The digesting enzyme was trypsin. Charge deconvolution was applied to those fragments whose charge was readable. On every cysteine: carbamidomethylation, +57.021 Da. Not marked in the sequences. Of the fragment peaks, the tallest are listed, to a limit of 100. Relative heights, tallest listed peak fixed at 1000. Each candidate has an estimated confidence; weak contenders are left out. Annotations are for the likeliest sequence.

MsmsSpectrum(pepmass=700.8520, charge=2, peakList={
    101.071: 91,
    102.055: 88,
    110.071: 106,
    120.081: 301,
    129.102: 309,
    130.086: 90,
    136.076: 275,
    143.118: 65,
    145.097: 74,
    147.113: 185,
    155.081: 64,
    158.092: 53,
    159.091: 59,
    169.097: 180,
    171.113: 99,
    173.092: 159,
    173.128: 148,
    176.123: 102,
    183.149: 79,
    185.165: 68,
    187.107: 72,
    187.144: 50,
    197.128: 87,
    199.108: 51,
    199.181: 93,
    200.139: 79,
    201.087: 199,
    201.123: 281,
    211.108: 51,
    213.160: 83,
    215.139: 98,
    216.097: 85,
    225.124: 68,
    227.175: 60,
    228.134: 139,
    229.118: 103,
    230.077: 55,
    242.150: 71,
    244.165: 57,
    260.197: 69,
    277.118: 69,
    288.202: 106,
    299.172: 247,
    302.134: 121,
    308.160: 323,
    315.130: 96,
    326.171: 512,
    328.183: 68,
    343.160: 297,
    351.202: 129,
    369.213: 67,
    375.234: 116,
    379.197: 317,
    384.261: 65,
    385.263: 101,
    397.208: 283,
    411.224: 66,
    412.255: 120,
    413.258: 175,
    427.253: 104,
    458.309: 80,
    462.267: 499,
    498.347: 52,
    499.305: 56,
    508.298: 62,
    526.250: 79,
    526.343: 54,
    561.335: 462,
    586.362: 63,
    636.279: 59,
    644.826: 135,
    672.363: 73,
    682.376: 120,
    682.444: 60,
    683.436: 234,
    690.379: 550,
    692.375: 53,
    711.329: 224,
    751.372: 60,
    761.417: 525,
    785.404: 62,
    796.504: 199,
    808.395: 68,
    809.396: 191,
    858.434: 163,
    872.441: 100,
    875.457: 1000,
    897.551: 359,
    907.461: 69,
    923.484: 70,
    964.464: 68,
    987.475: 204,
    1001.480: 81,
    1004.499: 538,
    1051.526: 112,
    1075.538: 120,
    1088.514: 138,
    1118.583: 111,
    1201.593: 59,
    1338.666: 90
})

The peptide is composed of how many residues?
13 residues in total.

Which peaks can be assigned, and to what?
288.202 = y2, 375.234 = y3, 462.267 = y4, 561.335 = y5, 690.379 = y6, 761.417 = y7, 875.457 = y8, 1004.499 = y9, 1075.538 = y10, 225.124 = b2, 326.171 = b3, 397.208 = b4, 526.250 = b5, 711.329 = b7, 158.092 = y1-NH3, 672.363 = y6-H2O, 858.434 = y8-NH3, 987.475 = y9-NH3, 308.160 = b3-H2O, 379.197 = b4-H2O, 197.128 = a2, 369.213 = a4, 145.097 = internal TA-CO, 155.081 = internal TA-H2O, 169.097 = internal VS-H2O, 173.092 = internal TA, 173.128 = internal SL-CO, 187.107 = internal VS, 187.144 = internal LT-CO, 201.087 = internal AE, 201.123 = internal SL, 211.108 = internal EV-H2O, 215.139 = internal LT, 229.118 = internal EV, 302.134 = internal TAE, 315.130 = internal AEN, 101.071 = immonium Q, 102.055 = immonium E

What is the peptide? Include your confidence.
(-17.03)-QLTAENAEVSSLR (0.99)

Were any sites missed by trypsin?
None present.